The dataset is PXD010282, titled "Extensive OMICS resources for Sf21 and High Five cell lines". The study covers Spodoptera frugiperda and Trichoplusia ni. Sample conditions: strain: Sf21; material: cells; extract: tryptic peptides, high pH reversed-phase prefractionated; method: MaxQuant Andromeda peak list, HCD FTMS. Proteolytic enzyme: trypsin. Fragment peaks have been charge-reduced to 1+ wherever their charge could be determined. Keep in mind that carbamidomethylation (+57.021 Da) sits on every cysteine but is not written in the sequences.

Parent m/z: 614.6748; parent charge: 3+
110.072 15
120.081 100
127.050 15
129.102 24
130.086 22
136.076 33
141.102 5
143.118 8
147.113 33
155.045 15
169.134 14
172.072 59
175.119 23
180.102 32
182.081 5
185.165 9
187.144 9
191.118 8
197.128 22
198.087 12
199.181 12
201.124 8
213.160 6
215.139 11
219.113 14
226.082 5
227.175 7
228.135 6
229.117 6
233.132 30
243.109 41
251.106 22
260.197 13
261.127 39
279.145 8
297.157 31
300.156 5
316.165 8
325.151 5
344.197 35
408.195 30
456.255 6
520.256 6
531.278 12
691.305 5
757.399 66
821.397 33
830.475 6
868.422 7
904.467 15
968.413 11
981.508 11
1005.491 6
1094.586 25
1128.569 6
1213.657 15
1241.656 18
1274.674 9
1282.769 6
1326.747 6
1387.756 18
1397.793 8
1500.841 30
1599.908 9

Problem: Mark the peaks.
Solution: 120.081 is F immonium | 172.072 is b2+ | 243.109 is b3+ | 147.113 is y1+ | 1500.841 is y12+ | 129.102 is y1-H2O+ | 130.086 is y1-NH3+ | 1387.756 is y11+ | 155.045 is b2-NH3+ | 260.197 is y2+ | 1274.674 is y10+ | 1599.908 is y13+ | 1005.491 is y8+ | 325.151 is b4-NH3+ | 226.082 is b3-NH3+

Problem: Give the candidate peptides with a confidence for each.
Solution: GNAVILLRPEEENFIK - 99%

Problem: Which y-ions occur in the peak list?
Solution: y1, y2, y8, y10, y11, y12 and y13.

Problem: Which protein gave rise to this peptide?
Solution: ATP-dependent RNA helicase (LOC118269714, A0A9R0ECG9, Spodoptera frugiperda), residues 357 to 372; the same sequence is also encoded elsewhere (other genes: 1).

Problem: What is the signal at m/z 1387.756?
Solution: The m/z 1387.756 peak is y11+, meaning the last 11 residues (LLRPEEENFIK), charge 1+.